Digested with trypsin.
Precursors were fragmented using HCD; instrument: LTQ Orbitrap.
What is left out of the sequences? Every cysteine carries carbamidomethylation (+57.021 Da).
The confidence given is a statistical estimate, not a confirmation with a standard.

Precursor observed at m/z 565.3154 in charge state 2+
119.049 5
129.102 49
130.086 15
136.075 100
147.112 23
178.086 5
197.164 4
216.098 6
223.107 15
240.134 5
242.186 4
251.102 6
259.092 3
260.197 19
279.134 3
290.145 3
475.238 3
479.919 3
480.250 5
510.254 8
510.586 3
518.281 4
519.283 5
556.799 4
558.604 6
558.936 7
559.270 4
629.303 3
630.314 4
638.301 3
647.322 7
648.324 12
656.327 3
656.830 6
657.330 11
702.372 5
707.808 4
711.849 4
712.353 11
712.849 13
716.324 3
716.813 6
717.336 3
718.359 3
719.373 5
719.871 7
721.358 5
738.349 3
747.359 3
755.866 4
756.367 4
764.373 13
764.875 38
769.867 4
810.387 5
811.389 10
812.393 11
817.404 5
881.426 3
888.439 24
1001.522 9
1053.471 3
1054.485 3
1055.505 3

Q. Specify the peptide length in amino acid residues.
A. 11 residues in total.

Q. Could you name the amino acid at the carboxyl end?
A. Lysine, K.

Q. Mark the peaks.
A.
ion	m/z
y1 +K	147.112
y7	702.372
y8 +D	817.404
y9 +A	888.439
y10 +I	1001.522
b2 +KI	242.186
y1-H2O	129.102
y1-NH3	130.086
p-NH3++	556.799

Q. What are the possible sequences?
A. KIADGLNAAEK (near certain, 99%)

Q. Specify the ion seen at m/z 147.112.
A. You are looking at y1 at m/z 147.112, which corresponds to the last residue (K), charge 1+.